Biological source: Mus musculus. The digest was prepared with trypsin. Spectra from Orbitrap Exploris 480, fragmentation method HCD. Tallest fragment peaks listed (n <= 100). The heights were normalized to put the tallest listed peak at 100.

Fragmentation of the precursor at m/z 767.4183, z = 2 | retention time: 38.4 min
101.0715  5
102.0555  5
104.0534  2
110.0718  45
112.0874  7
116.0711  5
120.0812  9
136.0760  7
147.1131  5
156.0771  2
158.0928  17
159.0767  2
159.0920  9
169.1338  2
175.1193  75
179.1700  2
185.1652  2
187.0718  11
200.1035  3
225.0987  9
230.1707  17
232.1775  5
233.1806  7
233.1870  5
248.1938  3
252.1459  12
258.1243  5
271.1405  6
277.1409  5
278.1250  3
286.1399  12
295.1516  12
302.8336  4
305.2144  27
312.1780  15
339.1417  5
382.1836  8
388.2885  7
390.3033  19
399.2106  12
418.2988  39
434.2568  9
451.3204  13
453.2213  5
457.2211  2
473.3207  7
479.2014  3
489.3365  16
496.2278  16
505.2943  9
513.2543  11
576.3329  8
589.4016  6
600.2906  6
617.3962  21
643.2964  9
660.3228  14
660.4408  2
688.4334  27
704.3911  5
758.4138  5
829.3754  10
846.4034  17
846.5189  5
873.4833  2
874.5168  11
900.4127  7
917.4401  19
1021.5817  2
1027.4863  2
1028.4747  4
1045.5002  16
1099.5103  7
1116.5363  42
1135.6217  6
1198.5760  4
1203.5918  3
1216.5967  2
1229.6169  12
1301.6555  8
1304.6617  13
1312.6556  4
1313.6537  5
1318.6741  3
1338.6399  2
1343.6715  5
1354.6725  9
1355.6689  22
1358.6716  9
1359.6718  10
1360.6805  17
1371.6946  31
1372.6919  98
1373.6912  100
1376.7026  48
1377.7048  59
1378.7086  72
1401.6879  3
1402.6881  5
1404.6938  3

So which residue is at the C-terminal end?
Arginine (R)

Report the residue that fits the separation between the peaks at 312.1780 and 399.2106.
The separation is 87.0326, consistent with serine (S) at residue mass 87.0320.

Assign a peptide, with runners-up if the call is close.
[TMTpro]-LAQAWFNSHR 99%

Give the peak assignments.
175.1193 y1
110.0718 immonium H
1116.5363 y9
418.2988 b1
305.2144 whole tag
688.4334 b4
617.3962 b3
917.4401 y7
390.3033 a1
158.0928 y1-NH3
846.4034 y6
496.2278 y4-NH3
489.3365 b2
1045.5002 y8
312.1780 y2
660.3228 y5
399.2106 y3
295.1516 y2-NH3
874.5168 b5
513.2543 y4
829.3754 y6-NH3
643.2964 y5-NH3
159.0920 immonium W
120.0812 immonium F
382.1836 y3-NH3
112.0874 immonium R-NH3
1099.5103 y9-NH3
900.4127 y7-NH3
589.4016 a3
1135.6217 b7
271.1405 internal-AQA
846.5189 a5
758.4138 parent-H2O++
101.0715 immonium Q
339.1417 internal-NSH
1028.4747 y8-NH3
660.4408 a4
1021.5817 b6
457.2211 internal-AQAW
1027.4863 y8-H2O

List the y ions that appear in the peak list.
y1, y2, y3, y4, y5, y6, y7, y8 and y9.

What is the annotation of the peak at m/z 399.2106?
That peak, m/z 399.2106, is y3: the last 3 residues (SHR), charge 1+.

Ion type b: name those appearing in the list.
b1, b2, b3, b4, b5, b6 and b7.

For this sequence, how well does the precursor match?
We calculate m/z 767.4159, so the error is +3.1 ppm.